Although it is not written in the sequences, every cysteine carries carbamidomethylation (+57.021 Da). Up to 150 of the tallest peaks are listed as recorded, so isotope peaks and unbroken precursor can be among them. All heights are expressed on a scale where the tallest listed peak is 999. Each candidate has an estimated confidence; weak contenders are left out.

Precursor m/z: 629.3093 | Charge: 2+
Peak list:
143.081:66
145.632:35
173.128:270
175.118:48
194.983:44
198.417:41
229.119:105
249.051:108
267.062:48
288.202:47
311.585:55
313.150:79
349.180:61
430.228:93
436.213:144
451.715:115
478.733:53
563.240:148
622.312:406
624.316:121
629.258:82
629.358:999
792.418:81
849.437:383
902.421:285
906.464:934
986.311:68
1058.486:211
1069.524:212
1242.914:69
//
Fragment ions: 175.118 y1 +R, 349.180 y3 +SS, 436.213 y4 +S, 622.312 y6 +SV, 792.418 y8 +GL, 849.437 y9 +G, 906.464 y10 +G, 1069.524 y11 +Y
Match: STYGGGLSVSSSR
Confidence: 99%
Modified residues: none
Elemental formula: C51H84N16O21
Monoisotopic mass: 1256.5997 Da
Explained intensity: 42%
Taxon: Homo sapiens
Measured neutral mass: 1256.604 Da

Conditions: The sample was sourced from Homo sapiens. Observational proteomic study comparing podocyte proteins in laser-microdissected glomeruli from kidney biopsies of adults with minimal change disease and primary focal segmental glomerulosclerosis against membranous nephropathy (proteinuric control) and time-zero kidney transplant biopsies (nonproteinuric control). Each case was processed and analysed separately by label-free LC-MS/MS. Recorded for this sample: material: kidney glomeruli (laser-microdissected, FFPE biopsy); clinical group: minimal change disease. Protease: trypsin. The mass spectrometer was Q Exactive.